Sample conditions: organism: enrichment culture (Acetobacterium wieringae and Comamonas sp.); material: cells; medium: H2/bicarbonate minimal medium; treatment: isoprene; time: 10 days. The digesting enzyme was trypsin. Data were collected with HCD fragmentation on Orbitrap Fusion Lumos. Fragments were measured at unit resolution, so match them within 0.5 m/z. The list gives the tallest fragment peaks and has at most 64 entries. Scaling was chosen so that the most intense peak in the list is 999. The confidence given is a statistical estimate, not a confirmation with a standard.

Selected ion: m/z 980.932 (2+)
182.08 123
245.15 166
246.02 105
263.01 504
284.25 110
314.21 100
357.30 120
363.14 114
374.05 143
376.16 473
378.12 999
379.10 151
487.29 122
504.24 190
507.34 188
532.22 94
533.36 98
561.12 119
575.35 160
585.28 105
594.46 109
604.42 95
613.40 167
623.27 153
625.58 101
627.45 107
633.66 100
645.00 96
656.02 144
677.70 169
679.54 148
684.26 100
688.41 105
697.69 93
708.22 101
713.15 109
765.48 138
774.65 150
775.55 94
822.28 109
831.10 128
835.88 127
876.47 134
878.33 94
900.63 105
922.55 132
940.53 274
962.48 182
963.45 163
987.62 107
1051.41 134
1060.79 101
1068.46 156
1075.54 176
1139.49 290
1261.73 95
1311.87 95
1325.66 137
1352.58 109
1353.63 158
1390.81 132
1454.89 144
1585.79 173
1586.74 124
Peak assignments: 623.27 = y(5), 940.53 = y(8) +TSE, 1068.46 = y(9) +Q, 1139.49 = y(10) +A, 1325.66 = y(12) +SV, 1454.89 = y(13) +E, 1585.79 = y(14) +M, 263.01 = b(2) +DM(+15.99), 376.16 = b(3) +I, 507.34 = b(4) +M, 822.28 = b(7) +ESV, 1051.41 = y(9)-NH3, 245.15 = b(2)-H2O, 1586.74 = y(14)+i
Putative peptide: DM(+15.99)IMESVAQTSESLM(+15.99)EK, probability 99%
Mods: oxidation on M2 and oxidation on M15 | Chemical formula: C78H133N19O33S3 | Calculated monoisotopic mass: 1959.8475 Da | Explained intensity: 30% | Cleavages seen: 8 of 16 | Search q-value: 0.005 | Precursor neutral mass: 1959.849 Da | Residues whose order the peaks leave open: D1-M2, S6-V7, T10-E12, S13-K17